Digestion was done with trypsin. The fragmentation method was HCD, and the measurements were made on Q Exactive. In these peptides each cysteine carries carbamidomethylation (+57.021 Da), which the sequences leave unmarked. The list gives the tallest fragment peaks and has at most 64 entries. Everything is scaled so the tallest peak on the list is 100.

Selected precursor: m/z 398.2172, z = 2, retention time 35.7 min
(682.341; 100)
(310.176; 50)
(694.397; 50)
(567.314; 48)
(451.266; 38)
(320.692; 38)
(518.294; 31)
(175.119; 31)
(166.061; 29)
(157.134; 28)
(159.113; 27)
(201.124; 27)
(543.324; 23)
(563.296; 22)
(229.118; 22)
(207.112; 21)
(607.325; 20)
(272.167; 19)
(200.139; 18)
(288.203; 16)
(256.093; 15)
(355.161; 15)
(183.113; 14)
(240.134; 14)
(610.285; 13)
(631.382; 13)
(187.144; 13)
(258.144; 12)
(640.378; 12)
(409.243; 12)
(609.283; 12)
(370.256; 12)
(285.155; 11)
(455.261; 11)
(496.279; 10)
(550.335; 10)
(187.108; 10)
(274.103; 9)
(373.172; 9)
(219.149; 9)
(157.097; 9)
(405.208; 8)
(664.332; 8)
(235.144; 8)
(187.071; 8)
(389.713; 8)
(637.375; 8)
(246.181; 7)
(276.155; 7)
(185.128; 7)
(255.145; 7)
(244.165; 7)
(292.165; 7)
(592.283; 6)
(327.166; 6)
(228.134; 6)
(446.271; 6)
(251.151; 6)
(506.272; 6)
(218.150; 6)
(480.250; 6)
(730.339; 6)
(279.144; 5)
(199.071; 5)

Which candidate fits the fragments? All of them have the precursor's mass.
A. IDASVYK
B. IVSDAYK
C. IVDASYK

Answer: A

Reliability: 0.99
Peak labels:
y_2	310.176
y_3	409.243
y_4	496.279
y_5	567.314
y_6	682.341
b_2	229.118
y_2-18	292.165
y_6-18	664.332
a_2	201.124
internal-ASV-18	240.134
internal-DAS-18	256.093
internal-ASV	258.144
internal-DAS	274.103
internal-DASV	373.172